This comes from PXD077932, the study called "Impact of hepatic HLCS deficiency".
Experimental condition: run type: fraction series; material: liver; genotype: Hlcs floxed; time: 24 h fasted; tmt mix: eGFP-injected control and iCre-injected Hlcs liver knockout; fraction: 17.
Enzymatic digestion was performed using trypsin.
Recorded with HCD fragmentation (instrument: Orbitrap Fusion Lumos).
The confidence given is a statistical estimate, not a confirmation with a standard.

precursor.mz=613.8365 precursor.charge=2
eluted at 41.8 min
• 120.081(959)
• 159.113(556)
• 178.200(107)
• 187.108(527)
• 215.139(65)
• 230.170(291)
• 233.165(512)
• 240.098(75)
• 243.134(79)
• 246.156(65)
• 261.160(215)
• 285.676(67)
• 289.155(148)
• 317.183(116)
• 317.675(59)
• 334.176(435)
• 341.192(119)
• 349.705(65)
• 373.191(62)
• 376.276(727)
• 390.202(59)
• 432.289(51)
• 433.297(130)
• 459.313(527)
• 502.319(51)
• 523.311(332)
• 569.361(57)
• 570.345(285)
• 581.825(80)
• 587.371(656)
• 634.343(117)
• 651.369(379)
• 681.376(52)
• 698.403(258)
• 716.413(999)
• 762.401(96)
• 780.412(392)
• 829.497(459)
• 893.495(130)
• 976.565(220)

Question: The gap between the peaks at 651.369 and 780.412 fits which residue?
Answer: gap=129.043; residue=glutamate (E); residue mass=129.043

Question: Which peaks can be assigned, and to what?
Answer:
- y1, 376.276
- y2, 523.311
- y3, 651.369
- y4, 780.412
- y5, 893.495
- b2, 187.108
- b3, 334.176
- y2-CH4SO, 459.313
- y3-CH4SO, 587.371
- y3-NH3, 634.343
- y4-CH4SO, 716.413
- y4-H2O, 762.401
- y5-CH4SO, 829.497
- y6-CH4SO, 976.565
- a2, 159.113
- internal LE-CO, 215.139
- internal FL-CO, 233.165
- internal LE, 243.134
- internal FL, 261.160
- internal FLE, 390.202
- immonium F, 120.081
- cleaved tag, 230.170

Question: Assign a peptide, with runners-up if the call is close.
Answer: SVFLEQM(+15.99)K(+229.16) (99%)